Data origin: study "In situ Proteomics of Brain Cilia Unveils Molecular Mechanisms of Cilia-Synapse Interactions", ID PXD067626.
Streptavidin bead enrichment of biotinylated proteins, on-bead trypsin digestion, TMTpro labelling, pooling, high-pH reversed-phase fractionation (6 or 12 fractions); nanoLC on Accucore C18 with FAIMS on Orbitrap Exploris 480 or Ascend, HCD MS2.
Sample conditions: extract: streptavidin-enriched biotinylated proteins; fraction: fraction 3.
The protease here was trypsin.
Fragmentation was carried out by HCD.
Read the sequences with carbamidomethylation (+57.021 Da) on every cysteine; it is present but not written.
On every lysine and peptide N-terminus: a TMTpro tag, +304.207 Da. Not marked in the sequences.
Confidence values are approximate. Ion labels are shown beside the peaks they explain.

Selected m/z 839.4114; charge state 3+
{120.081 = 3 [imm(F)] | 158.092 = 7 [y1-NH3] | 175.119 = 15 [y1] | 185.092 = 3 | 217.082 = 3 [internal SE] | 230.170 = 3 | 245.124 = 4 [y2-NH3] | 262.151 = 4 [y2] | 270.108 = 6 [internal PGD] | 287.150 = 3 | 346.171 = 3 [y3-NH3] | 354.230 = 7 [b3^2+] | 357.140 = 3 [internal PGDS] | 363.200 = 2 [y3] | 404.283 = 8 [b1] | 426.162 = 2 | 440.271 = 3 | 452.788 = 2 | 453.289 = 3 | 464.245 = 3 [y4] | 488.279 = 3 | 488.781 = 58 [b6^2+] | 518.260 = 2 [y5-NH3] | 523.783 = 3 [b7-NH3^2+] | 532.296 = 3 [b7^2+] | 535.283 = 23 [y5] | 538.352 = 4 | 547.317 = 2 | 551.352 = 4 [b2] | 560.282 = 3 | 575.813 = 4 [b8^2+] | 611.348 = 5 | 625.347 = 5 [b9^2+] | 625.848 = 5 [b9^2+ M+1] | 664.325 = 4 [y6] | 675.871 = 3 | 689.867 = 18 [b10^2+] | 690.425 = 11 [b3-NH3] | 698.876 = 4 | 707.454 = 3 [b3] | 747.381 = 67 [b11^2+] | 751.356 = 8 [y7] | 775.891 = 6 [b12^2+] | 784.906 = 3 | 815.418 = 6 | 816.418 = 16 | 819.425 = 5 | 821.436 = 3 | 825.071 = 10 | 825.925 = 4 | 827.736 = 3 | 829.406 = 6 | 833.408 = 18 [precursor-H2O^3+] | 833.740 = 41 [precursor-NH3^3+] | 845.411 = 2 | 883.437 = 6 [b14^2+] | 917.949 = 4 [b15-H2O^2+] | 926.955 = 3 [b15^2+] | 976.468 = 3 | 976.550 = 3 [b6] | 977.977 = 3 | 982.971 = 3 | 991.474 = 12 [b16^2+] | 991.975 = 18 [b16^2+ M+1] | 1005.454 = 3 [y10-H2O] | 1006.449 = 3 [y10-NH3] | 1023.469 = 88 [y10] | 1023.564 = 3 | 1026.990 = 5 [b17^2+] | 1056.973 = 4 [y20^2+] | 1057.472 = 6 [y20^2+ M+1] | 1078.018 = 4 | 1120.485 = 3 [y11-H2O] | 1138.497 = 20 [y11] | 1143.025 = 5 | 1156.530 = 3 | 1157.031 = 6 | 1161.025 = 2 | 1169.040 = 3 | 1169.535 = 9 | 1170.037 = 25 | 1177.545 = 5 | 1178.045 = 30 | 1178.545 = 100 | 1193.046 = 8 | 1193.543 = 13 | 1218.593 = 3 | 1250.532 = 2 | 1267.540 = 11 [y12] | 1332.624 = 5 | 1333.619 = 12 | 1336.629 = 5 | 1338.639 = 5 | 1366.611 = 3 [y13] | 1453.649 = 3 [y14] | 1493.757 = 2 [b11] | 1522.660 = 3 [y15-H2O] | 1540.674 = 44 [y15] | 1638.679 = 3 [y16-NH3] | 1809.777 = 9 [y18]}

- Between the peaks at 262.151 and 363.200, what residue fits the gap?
  That is a gap of 101.049, so it matches threonine (T) (residue mass 101.048).

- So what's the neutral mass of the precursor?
  From (m/z − 1.00728) × 3 we get 2515.212 Da.

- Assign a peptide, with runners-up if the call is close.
  #1 VFRPGDSSVEDGQSSEATTSR [0.99]

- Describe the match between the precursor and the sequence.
  From the calculated m/z, 839.4110, an error of +0.5 ppm follows.